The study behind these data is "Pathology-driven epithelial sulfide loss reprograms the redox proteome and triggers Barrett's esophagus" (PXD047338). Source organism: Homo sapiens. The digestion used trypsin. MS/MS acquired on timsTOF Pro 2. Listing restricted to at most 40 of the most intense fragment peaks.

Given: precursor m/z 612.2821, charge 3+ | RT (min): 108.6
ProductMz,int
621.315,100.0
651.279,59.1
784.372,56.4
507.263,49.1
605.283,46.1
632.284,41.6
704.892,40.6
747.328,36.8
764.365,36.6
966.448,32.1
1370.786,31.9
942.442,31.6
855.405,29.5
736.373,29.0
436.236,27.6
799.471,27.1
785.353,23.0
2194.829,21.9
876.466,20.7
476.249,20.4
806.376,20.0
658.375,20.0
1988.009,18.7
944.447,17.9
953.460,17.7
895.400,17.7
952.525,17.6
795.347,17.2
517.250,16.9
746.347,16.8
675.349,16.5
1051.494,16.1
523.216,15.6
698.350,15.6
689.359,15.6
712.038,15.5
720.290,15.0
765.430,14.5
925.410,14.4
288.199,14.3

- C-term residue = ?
  Arginine, R.

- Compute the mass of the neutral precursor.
  The expression (m/z − 1.00728) × 3 evaluates to 1833.824 Da.

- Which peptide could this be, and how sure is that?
  QM[+15.9949]LFDLESAYNAFNR
Confidence: near certain, 99%
Alternatives: none found

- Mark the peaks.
  436.24 is y3, 507.26 is y4, 621.32 is y5, 784.37 is y6, 855.41 is y7, 942.44 is y8, 651.28 is b5, 764.37 is b6, 1051.49 is b9, 925.41 is y8-17, 746.35 is b6-18, 747.33 is b6-17, 736.37 is a6